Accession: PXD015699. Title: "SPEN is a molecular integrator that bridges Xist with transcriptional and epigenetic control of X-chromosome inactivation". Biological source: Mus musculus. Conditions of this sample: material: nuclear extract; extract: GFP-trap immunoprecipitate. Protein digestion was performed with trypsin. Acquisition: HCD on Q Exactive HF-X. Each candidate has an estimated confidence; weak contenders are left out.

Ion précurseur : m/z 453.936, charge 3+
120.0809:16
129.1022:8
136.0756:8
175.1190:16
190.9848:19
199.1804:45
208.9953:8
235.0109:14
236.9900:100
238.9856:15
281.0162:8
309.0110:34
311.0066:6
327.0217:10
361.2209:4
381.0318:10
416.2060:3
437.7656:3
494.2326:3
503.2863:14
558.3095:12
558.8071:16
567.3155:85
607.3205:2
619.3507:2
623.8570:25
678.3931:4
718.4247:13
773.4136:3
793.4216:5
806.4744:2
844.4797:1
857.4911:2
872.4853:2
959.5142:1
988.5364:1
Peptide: LIQMRPFLVSR [almost certain]
Modifications: none | Molecular formula: C62H106N18O14S | Intensity explained: 49% | Cleavages seen: 7 of 10 | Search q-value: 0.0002 | From protein: DNA polymerase delta subunit 2 (Pold2, O35654) | Location: 58-68 | Organism: Mus musculus | Neutral mass: 1358.786 Da
Ion assignments:
- 175.12: y1
- 361.22: y3
- 718.42: y6
- 437.77: y7^2
- 503.29: y8^2
- 567.32: y9^2
- 623.86: y10^2
- 857.49: y7-17
- 988.54: y8-17
- 558.31: y9-18^2
- 558.81: y9-17^2
- 199.18: a2
- 416.21: QMR internal
- 120.08: imm. F